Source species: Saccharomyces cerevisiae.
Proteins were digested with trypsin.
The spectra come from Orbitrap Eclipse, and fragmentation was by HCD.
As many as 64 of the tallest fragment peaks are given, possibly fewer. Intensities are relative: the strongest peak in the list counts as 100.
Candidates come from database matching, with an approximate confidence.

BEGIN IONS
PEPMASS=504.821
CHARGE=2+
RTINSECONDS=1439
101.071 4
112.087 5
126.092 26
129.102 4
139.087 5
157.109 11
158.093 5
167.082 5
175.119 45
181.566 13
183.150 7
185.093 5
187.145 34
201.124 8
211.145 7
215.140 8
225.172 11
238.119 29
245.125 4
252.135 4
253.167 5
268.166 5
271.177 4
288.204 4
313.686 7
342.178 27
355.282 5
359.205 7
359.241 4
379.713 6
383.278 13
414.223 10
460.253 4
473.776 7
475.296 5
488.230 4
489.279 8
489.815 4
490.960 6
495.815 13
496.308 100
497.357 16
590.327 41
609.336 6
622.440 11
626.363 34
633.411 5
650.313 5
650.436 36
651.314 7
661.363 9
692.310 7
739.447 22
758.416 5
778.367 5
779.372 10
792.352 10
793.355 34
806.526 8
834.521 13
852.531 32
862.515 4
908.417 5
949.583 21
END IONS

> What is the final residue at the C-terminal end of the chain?
Arginine (R).

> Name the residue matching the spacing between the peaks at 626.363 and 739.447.
That is a gap of 113.084, so it matches leucine or isoleucine (L/I) (residue mass 113.084).

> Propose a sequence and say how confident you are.
RILPK(+42.01)PSR 99%

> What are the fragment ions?
496.308 prec-NH3^2, 175.119 y1, 650.436 b5, 626.363 y5, 852.531 y7, 342.178 y3-NH3, 126.092 immonium K(ac)-NH3, 739.447 y6, 383.278 b3, 495.815 prec-H2O^2, 834.521 b7, 157.109 y1-H2O, 622.440 a5, 806.526 a7, 211.145 int LP, 313.686 y5^2, 183.150 int LP-CO, 359.205 y3, 609.336 y5-NH3, 355.282 a3, 185.093 int PS, 268.166 int PK(+42.01), 158.093 y1-NH3, 633.411 b5-NH3, 167.082 int PS-H2O, 112.087 immonium R-NH3, 253.167 b2-NH3, 245.125 y2-NH3

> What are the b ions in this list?
b3, b5 and b7.